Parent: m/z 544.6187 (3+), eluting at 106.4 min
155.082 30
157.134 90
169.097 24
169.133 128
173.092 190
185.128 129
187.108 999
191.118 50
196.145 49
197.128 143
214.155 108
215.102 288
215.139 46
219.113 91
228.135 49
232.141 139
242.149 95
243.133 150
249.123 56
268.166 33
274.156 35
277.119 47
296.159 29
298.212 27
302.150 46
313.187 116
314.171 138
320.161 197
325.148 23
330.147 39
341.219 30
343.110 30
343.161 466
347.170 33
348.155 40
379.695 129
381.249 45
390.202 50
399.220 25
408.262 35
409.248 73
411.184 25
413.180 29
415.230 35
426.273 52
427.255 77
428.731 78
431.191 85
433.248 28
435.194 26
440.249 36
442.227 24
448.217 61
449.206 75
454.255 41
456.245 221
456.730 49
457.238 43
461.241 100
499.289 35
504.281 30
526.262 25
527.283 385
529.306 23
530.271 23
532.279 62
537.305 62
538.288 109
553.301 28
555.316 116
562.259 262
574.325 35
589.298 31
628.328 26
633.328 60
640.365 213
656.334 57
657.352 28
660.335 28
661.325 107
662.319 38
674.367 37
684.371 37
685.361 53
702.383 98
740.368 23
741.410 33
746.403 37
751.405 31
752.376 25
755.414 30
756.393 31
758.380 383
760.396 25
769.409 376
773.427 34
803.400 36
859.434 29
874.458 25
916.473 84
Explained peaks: 214.155 -> a2; 232.141 -> y2; 242.149 -> b2; 296.159 -> b3-NH3; 298.212 -> internal-LAL; 302.150 -> internal-FAT-H2O; 313.187 -> b3; 314.171 -> internal-ALE; 320.161 -> internal-FAT; 330.147 -> y3-NH3; 347.170 -> y3; 348.155 -> internal-EFA; 379.695 -> y7(2+); 390.202 -> internal-LEF; 408.262 -> b4-H2O; 409.248 -> b4-NH3; 426.273 -> b4; 427.255 -> internal-LALE; 431.191 -> y4-NH3; 448.217 -> y4; 449.206 -> internal-EFAT; 456.730 -> y9-H2O(2+); 461.241 -> internal-ALEF; 530.271 -> y10-H2O(2+); 537.305 -> b5-H2O; 538.288 -> b5-NH3; 555.316 -> b5; 562.259 -> y5; 660.335 -> y12(2+); 661.325 -> y6; 684.371 -> b6-H2O; 685.361 -> b6-NH3; 702.383 -> b6; 740.368 -> y7-H2O; 755.414 -> b7-H2O; 756.393 -> b7-NH3; 758.380 -> y7; 773.427 -> b7; 859.434 -> y8; 874.458 -> b8
ID: QLALEFATPVNTDGR, probability 99%
Mods: none; Elemental formula: C71H114N20O24; Bonds covered: 12 of 14; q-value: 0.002; Organism: Ramazzottius varieornatus; Specificity: one end was not made by the enzyme; Order taken from the database: Q1-L2, G14-R15

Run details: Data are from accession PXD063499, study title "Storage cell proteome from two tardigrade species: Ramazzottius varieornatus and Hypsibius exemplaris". Organisms in this study: Ramazzottius varieornatus and Hypsibius exemplaris. Experimental condition: material: storage cells; treatment: starved 48 h. Digest: trypsin. The mass spectrometer used was Orbitrap Exploris 480, with HCD as the fragmentation method.